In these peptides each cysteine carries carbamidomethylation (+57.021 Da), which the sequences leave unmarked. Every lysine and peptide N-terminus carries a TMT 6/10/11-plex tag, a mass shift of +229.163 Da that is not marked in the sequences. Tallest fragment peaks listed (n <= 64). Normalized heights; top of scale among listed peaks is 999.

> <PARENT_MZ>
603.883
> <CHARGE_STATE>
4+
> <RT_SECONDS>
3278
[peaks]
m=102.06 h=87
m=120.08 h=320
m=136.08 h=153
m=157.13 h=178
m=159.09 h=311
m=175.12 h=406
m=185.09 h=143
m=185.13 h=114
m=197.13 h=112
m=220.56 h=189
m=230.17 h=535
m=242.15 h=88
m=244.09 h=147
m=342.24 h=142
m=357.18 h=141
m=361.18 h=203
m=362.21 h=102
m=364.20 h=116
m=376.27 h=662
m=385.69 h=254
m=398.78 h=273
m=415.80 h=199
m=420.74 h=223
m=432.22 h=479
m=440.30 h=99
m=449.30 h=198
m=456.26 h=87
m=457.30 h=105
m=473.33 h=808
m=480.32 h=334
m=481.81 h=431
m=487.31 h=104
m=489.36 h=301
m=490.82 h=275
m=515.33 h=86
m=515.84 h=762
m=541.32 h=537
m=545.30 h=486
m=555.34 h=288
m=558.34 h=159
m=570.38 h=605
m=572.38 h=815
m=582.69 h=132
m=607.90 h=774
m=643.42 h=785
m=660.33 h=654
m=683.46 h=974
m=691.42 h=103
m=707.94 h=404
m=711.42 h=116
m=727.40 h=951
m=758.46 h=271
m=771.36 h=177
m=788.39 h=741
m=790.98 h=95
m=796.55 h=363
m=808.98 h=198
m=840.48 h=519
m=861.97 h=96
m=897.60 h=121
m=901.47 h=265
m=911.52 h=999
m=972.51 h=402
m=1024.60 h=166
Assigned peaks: y1 +K (376.27), y2 +P (473.33), y3²⁺ +K (415.80), y4²⁺ +E (480.32), y5²⁺ +A (515.84), y6²⁺ +I (572.38), y7²⁺ +A (607.90), y8²⁺ +A (643.42), y9²⁺ +E (707.94), y10²⁺ +T (758.46), y11²⁺ +T (808.98), b3 +VAG (457.30), b4 +L (570.38), b5 +L (683.46), b6 +L (796.55), b7 +T (897.60), internal AGL (242.15), internal AEK (558.34), immonium E (102.06), whole tag (230.17)
First choice: VAGLLLTTEAAIAEKPK
P(correct): 0.99
Elemental formula: C102[13C]12H197N22[15N]3O30; Matched intensity: 42%; Protein match: Chaperonin GroEL (groL, A0A6P1ZMB9); Residues: 510-526; Order not fixed by the main ion series: V1-G3

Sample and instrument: The sample derives from Oceanidesulfovibrio marinus. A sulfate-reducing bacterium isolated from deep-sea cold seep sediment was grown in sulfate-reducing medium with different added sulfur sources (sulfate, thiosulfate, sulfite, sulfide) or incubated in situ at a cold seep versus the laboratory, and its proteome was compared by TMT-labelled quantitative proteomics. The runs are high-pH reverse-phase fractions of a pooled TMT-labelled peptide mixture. The sample: run type: fraction series; strain: CS1; material: cells. The enzyme used for digestion was trypsin. Acquired on Q Exactive Plus with HCD.